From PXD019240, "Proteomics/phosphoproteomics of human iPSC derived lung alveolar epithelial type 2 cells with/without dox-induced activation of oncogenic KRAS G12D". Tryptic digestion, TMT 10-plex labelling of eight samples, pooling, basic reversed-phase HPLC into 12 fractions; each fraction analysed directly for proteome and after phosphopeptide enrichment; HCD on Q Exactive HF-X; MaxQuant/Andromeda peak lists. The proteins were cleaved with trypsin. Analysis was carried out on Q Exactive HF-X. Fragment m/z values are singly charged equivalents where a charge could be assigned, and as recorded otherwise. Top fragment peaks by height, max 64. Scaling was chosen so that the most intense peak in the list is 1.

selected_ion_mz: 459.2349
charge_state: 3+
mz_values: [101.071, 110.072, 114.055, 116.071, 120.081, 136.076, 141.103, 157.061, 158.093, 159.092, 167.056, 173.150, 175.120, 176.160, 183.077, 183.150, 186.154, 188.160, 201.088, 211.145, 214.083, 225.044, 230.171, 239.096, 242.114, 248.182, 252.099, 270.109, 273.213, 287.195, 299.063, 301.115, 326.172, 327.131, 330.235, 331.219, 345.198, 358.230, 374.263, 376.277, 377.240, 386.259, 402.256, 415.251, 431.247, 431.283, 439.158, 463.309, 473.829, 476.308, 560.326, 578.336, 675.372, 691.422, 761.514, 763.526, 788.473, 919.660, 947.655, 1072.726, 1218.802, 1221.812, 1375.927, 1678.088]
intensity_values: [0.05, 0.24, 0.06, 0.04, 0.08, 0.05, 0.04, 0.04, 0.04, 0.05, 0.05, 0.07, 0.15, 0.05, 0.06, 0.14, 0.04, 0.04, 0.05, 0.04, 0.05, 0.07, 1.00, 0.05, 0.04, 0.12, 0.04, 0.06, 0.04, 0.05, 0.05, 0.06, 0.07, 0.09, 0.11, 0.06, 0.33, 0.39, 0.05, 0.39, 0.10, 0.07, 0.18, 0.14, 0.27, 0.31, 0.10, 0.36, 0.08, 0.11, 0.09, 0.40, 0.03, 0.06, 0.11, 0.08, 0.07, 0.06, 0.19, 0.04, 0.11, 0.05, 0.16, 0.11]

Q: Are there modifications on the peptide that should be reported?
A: Yes, the peptide is modified: acetylation on the N-terminus and a TMT 6/10/11-plex tag on K12.

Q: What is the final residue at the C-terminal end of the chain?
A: K, that is, lysine.

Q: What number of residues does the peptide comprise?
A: It contains 12 residues.

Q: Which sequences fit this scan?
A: {"[Acetyl]-ASSGAGDPLDSK[TMT6plex]": "almost certain"}

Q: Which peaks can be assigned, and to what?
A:
y1: 376.277
y2: 463.309
y3: 578.336
y4: 691.422
y5: 788.473
b1: 114.055
b2: 201.088
y3-H2O: 560.326
b2-H2O: 183.077
b3-H2O: 270.109
b4-H2O: 327.131
internal GAGD: 301.115
internal DPL: 326.172
cleaved tag: 230.171